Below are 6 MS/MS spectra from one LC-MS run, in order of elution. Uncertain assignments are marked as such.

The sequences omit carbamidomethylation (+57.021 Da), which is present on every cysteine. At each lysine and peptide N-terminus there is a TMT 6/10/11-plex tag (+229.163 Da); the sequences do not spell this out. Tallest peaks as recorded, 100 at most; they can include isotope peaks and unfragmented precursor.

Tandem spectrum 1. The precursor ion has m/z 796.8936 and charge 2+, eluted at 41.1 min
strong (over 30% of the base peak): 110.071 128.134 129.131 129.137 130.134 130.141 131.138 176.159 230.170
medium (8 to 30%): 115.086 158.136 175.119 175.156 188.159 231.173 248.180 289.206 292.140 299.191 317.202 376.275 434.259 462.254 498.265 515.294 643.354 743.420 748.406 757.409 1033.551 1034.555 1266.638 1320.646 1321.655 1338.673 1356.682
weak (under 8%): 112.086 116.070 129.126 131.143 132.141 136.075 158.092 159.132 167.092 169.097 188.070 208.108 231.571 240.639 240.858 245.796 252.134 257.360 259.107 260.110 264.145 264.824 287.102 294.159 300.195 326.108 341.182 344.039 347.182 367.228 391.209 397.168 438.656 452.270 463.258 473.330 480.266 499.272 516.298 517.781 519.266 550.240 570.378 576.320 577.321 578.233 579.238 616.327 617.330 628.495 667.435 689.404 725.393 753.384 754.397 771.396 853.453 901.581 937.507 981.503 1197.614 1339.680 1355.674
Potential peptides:
  S(+79.97)YPGHVQPATAR - very strong, 99%
Formula: C64[13C]4H107N19[15N]O22P; Precursor error: +1.0 ppm; Matched intensity: 60%; Measured neutral mass: 1591.773 Da; Order not shown by the fragments: P3-V6, P8-A11
Matched peaks:
175.119 y_1
515.294 y_5
643.354 y_6
1033.551 y_10
397.168 b_1
158.092 y_1-NH3
498.265 y_5-NH3
725.393 y_7-NH3
462.254 b_2-H3PO4
616.327 b_4-H3PO4
753.384 b_5-H3PO4
110.071 H immonium
112.086 R-NH3 immonium
136.075 Y immonium
230.170 cleaved tag
128.134 tag reporter
129.126 tag reporter
129.131 tag reporter
129.137 tag reporter
130.134 tag reporter
130.141 tag reporter
131.138 tag reporter
131.143 tag reporter
132.141 tag reporter isotope
231.173 cleaved tag isotope
463.258 b_2-H3PO4 isotope
499.272 y_5-NH3 isotope
516.298 y_5 isotope
617.330 b_4-H3PO4 isotope
1034.555 y_10 isotope

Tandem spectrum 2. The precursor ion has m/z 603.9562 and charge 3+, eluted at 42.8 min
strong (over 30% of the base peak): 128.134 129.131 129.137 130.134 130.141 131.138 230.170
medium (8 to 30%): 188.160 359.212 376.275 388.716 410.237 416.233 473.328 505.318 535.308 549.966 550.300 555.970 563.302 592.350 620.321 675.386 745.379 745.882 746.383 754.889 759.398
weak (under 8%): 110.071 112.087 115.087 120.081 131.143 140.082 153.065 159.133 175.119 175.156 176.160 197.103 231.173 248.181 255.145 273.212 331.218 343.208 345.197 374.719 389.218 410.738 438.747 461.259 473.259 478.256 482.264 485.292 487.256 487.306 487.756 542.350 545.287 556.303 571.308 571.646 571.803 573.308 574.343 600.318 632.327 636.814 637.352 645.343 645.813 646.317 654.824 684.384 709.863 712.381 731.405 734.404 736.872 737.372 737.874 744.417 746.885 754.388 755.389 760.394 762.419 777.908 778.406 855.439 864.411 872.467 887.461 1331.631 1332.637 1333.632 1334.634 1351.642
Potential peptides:
  EGFGRQS(+79.97)M(+15.99)SEK - very strong, 99%
Formula: C67[13C]8H123N18[15N]2O27PS; Precursor error: -3.7 ppm; Matched intensity: 66%; Measured neutral mass: 1808.847 Da; Order not shown by the fragments: Q6-M8
Matched peaks:
376.275 y_1
505.318 y_2
592.350 y_3
359.212 b_1
416.233 b_2
563.302 b_3
620.321 b_4
388.716 b_5²⁺
487.306 y_2-H2O
574.343 y_3-H2O
675.386 y_4-CH4SO
545.287 b_3-H2O
759.398 b_5-NH3
887.461 b_6-NH3
487.256 b_7-H3PO4²⁺
331.218 a_1
535.308 a_3
112.087 R-NH3 immonium
120.081 F immonium
230.170 cleaved tag
128.134 tag reporter
129.131 tag reporter
129.137 tag reporter
130.134 tag reporter
130.141 tag reporter
131.138 tag reporter
131.143 tag reporter
231.173 cleaved tag isotope
389.218 b_5²⁺ isotope
487.756 b_7-H3PO4²⁺ isotope

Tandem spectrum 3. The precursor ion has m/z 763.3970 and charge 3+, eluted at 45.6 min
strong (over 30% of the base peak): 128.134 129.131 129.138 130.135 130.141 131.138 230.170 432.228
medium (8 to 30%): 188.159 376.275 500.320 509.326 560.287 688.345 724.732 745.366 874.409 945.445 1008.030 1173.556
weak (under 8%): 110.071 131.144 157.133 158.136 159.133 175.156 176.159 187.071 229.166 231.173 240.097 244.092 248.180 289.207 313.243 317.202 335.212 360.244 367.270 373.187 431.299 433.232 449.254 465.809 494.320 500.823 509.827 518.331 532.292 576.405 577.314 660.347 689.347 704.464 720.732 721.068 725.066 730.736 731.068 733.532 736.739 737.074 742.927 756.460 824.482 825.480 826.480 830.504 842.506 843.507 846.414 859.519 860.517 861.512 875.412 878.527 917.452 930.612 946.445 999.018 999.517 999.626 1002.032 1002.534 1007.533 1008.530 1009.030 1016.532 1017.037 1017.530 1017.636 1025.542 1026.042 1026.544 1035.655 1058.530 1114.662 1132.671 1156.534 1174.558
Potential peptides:
  SDQQGEALDSS(+79.97)QKK - very strong, 98%
Formula: C84[13C]12H162N22[15N]3O36P; Precursor error: +1.1 ppm; Matched intensity: 78%; Measured neutral mass: 2287.169 Da; Order not shown by the fragments: S10-S11
Matched peaks:
376.275 y_1
733.532 y_2
367.270 y_2²⁺
431.299 y_3²⁺
317.202 b_1
432.228 b_2
560.287 b_3
688.345 b_4
745.366 b_5
874.409 b_6
945.445 b_7
1058.530 b_8
1173.556 b_9
930.612 y_4-H3PO4
465.809 y_4-H3PO4²⁺
1017.636 y_5-H3PO4
509.326 y_5-H3PO4²⁺
1132.671 y_6-H3PO4
1156.534 b_9-NH3
289.207 a_1
532.292 a_3
660.347 a_4
846.414 a_6
917.452 a_7
730.736 precursor-H3PO4³⁺
187.071 GE internal
244.092 DQ internal
230.170 cleaved tag
128.134 tag reporter
129.131 tag reporter
129.138 tag reporter
130.135 tag reporter
130.141 tag reporter
131.138 tag reporter
131.144 tag reporter
231.173 cleaved tag isotope
433.232 b_2 isotope
509.827 y_5-H3PO4²⁺ isotope
689.347 b_4 isotope
731.068 precursor-H3PO4³⁺ isotope
875.412 b_6 isotope
946.445 b_7 isotope
1174.558 b_9 isotope

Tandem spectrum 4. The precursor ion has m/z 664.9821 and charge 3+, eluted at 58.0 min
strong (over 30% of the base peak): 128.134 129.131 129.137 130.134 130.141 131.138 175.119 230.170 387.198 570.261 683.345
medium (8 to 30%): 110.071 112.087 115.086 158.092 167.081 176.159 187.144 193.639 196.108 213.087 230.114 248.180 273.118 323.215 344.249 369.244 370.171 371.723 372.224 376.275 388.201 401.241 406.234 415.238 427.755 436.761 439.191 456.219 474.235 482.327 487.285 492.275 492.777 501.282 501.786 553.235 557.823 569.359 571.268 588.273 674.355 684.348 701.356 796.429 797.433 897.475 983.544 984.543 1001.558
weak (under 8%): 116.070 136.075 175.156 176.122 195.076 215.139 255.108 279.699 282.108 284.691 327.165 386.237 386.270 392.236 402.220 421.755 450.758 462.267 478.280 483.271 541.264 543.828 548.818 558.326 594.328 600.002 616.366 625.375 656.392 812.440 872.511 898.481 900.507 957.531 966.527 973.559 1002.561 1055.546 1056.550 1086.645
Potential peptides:
  RLSSS(+79.97)SATLLNS(+79.97)PDR - moderate, 65%
  RLS(+79.97)SSSATLLNS(+79.97)PDR - very weak, 25%
  RLSS(+79.97)SSATLLNS(+79.97)PDR - very weak, 10%
The fragments leave the site open.
Measured neutral mass: 1991.924 Da
Matched peaks (first sequence):
175.119 y_1
387.198 y_3
386.270 b_1
193.639 b_1²⁺
158.092 y_1-NH3
273.118 y_2-NH3
370.171 y_3-NH3
456.219 y_4-H3PO4
570.261 y_5-H3PO4
683.345 y_6-H3PO4
796.429 y_7-H3PO4
439.191 y_7-NH3²⁺
897.475 y_8-H3PO4
1055.546 y_10-H3PO4
482.327 b_2-NH3
569.359 b_3-NH3
284.691 b_3-H2O²⁺
656.392 b_4-NH3
371.723 b_5-H3PO4²⁺
415.238 b_6-H3PO4²⁺
900.507 b_7-H3PO4
450.758 b_7-H3PO4²⁺
1001.558 b_8-H3PO4
501.282 b_8-H3PO4²⁺
541.264 b_8-H2O²⁺
557.823 b_9-H3PO4²⁺
187.144 TL-CO internal
213.087 PD internal
215.139 TL internal
112.087 R-NH3 immonium
230.170 cleaved tag
128.134 tag reporter
129.131 tag reporter
129.137 tag reporter
130.134 tag reporter
130.141 tag reporter
131.138 tag reporter
176.122 y_1 isotope
372.224 b_5-H3PO4²⁺ isotope
388.201 y_3 isotope
501.786 b_8-H3PO4²⁺ isotope
558.326 b_9-H3PO4²⁺ isotope
571.268 y_5-H3PO4 isotope
684.348 y_6-H3PO4 isotope
797.433 y_7-H3PO4 isotope
898.481 y_8-H3PO4 isotope
1002.561 b_8-H3PO4 isotope
1056.550 y_10-H3PO4 isotope

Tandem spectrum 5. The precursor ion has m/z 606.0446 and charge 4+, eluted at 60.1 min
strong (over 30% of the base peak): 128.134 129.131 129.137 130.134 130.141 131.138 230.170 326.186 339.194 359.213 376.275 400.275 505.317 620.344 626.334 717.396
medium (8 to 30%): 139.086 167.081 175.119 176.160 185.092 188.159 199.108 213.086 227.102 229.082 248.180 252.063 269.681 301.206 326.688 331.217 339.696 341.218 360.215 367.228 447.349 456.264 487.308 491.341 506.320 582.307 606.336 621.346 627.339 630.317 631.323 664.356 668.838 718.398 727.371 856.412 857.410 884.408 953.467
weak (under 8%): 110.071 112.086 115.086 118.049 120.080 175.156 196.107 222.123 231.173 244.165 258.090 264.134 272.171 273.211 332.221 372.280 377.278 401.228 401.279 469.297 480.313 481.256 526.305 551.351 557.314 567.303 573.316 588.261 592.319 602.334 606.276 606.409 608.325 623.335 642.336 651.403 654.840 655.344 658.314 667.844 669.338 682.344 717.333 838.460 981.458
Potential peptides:
  EPTS(+79.97)PPFRPCPEPDEK - strong, 95%
Formula: C98[13C]8H164N23[15N]2O35PS; Precursor error: +0.2 ppm; Matched intensity: 59%; Measured neutral mass: 2420.149 Da; Order not shown by the fragments: S4-E12
Matched peaks:
376.275 y_1
505.317 y_2
620.344 y_3
717.396 y_4
359.213 b_1
456.264 b_2
557.314 b_3
487.308 y_2-H2O
602.334 y_3-H2O
626.334 b_4-H3PO4
331.217 a_1
401.228 PFR internal
658.314 PFRPC internal
112.086 R-NH3 immonium
120.080 F immonium
230.170 cleaved tag
128.134 tag reporter
129.131 tag reporter
129.137 tag reporter
130.134 tag reporter
130.141 tag reporter
131.138 tag reporter
231.173 cleaved tag isotope
332.221 a_1 isotope
360.215 b_1 isotope
377.278 y_1 isotope
506.320 y_2 isotope
621.346 y_3 isotope
627.339 b_4-H3PO4 isotope
718.398 y_4 isotope

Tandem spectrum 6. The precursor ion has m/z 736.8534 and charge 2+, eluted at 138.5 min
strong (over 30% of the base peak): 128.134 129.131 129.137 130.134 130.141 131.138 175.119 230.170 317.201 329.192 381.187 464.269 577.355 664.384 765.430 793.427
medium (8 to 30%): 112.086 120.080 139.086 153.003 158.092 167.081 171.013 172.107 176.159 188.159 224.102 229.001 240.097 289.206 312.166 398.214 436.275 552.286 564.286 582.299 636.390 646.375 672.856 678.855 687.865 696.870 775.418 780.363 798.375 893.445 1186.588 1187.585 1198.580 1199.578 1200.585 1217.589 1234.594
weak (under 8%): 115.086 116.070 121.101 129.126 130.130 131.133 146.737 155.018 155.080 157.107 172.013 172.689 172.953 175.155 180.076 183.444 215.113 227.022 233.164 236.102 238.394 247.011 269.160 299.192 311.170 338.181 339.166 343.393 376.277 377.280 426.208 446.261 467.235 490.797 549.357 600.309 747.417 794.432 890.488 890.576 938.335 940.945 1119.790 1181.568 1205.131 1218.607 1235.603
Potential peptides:
  SFLSEPSS(+79.97)PGR - strong, 90%
  SFLSEPS(+79.97)SPGR - very weak, 5%
The fragments leave the site open.
Formula: C58[13C]4H99N15[15N]O23P; Precursor error: +0.8 ppm; Matched intensity: 66%; Measured neutral mass: 1471.692 Da; Order not shown by the fragments: P6-S8, P9-G10
Matched peaks (first sequence):
175.119 y_1
329.192 y_3
317.201 b_1
464.269 b_2
577.355 b_3
664.384 b_4
793.427 b_5
157.107 y_1-H2O
158.092 y_1-NH3
215.113 y_2-NH3
312.166 y_3-NH3
398.214 y_4-H3PO4
582.299 y_6-H3PO4
798.375 y_8-H3PO4
446.261 b_2-H2O
646.375 b_4-H2O
775.418 b_5-H2O
289.206 a_1
436.275 a_2
549.357 a_3
636.390 a_4
765.430 a_5
687.865 precursor-H3PO4²⁺
155.080 PG internal
112.086 R-NH3 immonium
120.080 F immonium
230.170 cleaved tag
128.134 tag reporter
129.126 tag reporter
129.131 tag reporter
129.137 tag reporter
130.130 tag reporter
130.134 tag reporter
130.141 tag reporter
131.133 tag reporter
131.138 tag reporter
794.432 b_5 isotope

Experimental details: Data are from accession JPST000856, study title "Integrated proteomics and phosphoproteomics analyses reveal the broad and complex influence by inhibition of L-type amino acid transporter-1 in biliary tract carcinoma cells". Source species: Homo sapiens. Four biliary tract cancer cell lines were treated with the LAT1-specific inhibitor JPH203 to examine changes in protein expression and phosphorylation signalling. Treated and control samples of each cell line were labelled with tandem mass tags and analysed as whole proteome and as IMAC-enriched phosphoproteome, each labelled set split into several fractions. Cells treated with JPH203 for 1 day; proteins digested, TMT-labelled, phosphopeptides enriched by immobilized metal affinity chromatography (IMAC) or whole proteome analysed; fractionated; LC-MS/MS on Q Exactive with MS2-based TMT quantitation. Proteolysis: trypsin. Spectra were acquired on Q Exactive.